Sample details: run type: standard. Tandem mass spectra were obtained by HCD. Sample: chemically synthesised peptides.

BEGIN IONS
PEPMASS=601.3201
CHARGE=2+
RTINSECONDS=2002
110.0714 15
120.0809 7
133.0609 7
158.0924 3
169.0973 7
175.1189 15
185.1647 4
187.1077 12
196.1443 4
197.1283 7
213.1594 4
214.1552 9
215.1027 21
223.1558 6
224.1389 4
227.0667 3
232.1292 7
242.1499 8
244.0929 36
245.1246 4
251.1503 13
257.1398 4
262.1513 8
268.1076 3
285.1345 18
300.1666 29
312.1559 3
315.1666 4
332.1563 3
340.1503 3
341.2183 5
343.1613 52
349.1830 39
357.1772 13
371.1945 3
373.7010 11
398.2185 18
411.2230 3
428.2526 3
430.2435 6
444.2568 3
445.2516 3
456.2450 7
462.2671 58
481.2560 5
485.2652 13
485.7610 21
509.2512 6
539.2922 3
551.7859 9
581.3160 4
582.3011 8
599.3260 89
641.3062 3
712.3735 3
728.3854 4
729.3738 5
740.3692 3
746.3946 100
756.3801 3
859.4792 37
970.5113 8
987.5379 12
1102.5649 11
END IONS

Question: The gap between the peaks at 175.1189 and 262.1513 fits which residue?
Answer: The gap comes to 87.0324. The residue that fits is serine (S), residue mass 87.0320.

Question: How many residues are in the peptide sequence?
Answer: The peptide has 10 residues.

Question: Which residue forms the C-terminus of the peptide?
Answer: Arginine [R].

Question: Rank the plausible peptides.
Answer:
1. VDQLFHLSSR: 99%

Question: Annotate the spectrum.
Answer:
- H immonium, 110.0714
- F immonium, 120.0809
- y1-NH3, 158.0924
- y1, 175.1189
- a2, 187.1077
- int QL-CO, 214.1552
- b2, 215.1027
- int HL-CO, 223.1558
- int QL, 242.1499
- int DQ, 244.0929
- y2-NH3, 245.1246
- int HL, 251.1503
- int FH-CO, 257.1398
- y2, 262.1513
- int FH, 285.1345
- y5++, 300.1666
- a3, 315.1666
- y3-NH3, 332.1563
- b3, 343.1613
- y3, 349.1830
- int DQL, 357.1772
- y6++, 373.7010
- int LFH, 398.2185
- a4, 428.2526
- y7++, 430.2435
- y4-H2O, 444.2568
- b4, 456.2450
- y4, 462.2671
- y8-H2O++, 485.2652
- y8-NH3++, 485.7610
- y9++, 551.7859
- y5-H2O, 581.3160
- y5-NH3, 582.3011
- y5, 599.3260
- a6, 712.3735
- y6-H2O, 728.3854
- y6-NH3, 729.3738
- b6, 740.3692
- y6, 746.3946
- y7, 859.4792
- y8-NH3, 970.5113
- y8, 987.5379
- y9, 1102.5649

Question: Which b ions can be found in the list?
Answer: b2, b3, b4 and b6.

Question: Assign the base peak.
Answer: m/z 746.3946, ion y6, the last 6 residues (FHLSSR), charge 1+.

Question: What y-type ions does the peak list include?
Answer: y1, y2, y3, y4, y5, y6, y7, y8 and y9.